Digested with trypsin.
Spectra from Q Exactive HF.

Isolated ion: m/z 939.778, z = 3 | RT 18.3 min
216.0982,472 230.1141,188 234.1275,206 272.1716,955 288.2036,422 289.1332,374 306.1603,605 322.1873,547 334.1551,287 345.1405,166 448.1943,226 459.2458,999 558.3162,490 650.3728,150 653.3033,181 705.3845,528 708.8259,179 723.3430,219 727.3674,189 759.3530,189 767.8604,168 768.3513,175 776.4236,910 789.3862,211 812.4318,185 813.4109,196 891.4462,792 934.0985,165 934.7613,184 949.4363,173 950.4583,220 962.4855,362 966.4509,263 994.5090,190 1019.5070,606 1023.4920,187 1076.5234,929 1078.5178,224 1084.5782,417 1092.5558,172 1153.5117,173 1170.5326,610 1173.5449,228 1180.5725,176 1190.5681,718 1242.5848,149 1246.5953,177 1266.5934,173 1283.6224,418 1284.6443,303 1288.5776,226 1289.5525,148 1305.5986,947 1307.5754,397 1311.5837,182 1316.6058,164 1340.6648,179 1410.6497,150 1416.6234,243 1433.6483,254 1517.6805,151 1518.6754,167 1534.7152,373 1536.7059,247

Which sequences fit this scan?
WFNADKGFGFITQDNGGADAFVHFR
Reliability: 0.99

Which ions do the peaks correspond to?
230.1141 is int. TQ; 306.1603 is a2; 322.1873 is y2; 334.1551 is b2; 345.1405 is int. TQD; 448.1943 is b3; 459.2458 is y3; 558.3162 is y4; 653.3033 is y12++; 705.3845 is y5; 708.8259 is y13-NH3++; 759.3530 is y14-NH3++; 767.8604 is y14++; 776.4236 is y6; 891.4462 is y7; 934.0985 is parent-NH3+++; 949.4363 is b8-NH3; 962.4855 is y8; 966.4509 is b8; 1019.5070 is y9; 1076.5234 is y10; 1153.5117 is b10-NH3; 1170.5326 is b10; 1173.5449 is y11-NH3; 1190.5681 is y11; 1242.5848 is y23++; 1266.5934 is b11-NH3; 1283.6224 is b11; 1288.5776 is y12-NH3; 1305.5986 is y12; 1416.6234 is y13-NH3; 1433.6483 is y13; 1517.6805 is y14-NH3; 1518.6754 is y14-NH3 isotope; 1534.7152 is y14